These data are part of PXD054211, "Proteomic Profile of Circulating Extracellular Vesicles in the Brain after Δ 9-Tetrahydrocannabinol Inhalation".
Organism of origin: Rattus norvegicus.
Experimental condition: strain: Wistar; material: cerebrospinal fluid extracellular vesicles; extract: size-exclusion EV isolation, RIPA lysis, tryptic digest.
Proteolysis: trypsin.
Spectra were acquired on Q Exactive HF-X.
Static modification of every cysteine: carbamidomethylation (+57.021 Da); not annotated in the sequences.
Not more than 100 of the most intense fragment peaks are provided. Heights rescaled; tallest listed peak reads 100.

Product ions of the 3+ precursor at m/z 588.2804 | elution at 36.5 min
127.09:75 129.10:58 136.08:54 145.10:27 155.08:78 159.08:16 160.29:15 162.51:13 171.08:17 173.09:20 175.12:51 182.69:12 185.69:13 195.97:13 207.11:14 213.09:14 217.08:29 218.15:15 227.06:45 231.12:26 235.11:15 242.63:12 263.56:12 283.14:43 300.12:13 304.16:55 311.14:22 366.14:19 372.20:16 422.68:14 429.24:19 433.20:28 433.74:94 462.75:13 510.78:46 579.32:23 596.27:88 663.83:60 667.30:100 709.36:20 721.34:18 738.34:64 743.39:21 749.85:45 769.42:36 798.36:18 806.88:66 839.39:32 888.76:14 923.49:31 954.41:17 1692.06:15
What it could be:
1) KHEAIETDTAAYEER, very strong, 99%
Mods: none; Molecular formula: C74H115N21O29; Calculated monoisotopic mass: 1761.8170 Da; Precursor error: +1.4 ppm; Intensity explained: 30%; Bond coverage: 9 of 14; Measured neutral mass: 1761.819 Da; Order taken from the database: K1-I5, E6-T7
Fragment annotation: 175.12 (y1), 304.16 (y2), 433.20 (y3), 596.27 (y4), 667.30 (y5), 738.34 (y6), 839.39 (y7), 954.41 (y8), 579.32 (b5), 136.08 (immonium Y)